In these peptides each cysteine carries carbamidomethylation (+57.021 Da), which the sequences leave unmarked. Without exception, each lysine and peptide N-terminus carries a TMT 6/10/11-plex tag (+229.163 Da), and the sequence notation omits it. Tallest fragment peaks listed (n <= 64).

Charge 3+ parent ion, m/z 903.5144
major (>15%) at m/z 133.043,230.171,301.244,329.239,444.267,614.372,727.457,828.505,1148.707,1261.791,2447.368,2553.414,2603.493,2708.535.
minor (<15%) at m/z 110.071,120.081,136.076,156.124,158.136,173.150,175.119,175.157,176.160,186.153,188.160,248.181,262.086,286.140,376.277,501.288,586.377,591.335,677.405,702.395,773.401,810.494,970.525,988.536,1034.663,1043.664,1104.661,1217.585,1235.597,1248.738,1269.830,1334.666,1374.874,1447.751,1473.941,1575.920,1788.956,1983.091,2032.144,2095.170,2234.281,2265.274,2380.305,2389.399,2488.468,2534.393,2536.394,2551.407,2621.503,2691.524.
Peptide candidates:
1. VDGLLTCCSVLINKKVDS 99%
Precursor error: -0.3 ppm
Explained intensity: 73%
Bond coverage: 16 of 17
From protein: N(G),N(G)-dimethylarginine dimethylaminohydrolase 1 (DDAH1, O94760)
Protein positions: 268-285
Species: Homo sapiens
Order not fixed by the main ion series: C8-S9
Peak assignments:
677.405,y4
1034.663,y5
1148.707,y6
1261.791,y7
1374.874,y8
1473.941,y9
2095.170,y14
2265.274,y16
2380.305,y17
329.239,b1
444.267,b2
501.288,b3
614.372,b4
727.457,b5
828.505,b6
988.536,b7
1235.597,b9
1334.666,b10
1447.751,b11
2032.144,b14
2389.399,b15
2488.468,b16
2603.493,b17
810.494,b6-H2O
970.525,b7-H2O
1217.585,b9-H2O
301.244,a1
586.377,a4
2708.535,precursor
262.086,int(TC)
286.140,int(DGL)
133.043,imm(C(cam))
230.171,tag ion

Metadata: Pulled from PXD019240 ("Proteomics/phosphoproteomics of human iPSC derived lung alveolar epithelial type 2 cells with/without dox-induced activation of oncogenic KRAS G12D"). Sample: Homo sapiens. The sample: strain: iPSC line with NKX2-1 GFP and SFTPC tdTomato reporters; material: iPSC-derived alveolar epithelial type 2 cells; genotype: doxycycline-inducible KRAS G12D in AAVS1; extract: whole proteome; tmt mix: doxycycline vs vehicle. The protease here was trypsin. Source instrument: Q Exactive HF-X. Charge deconvolution was applied to those fragments whose charge was readable.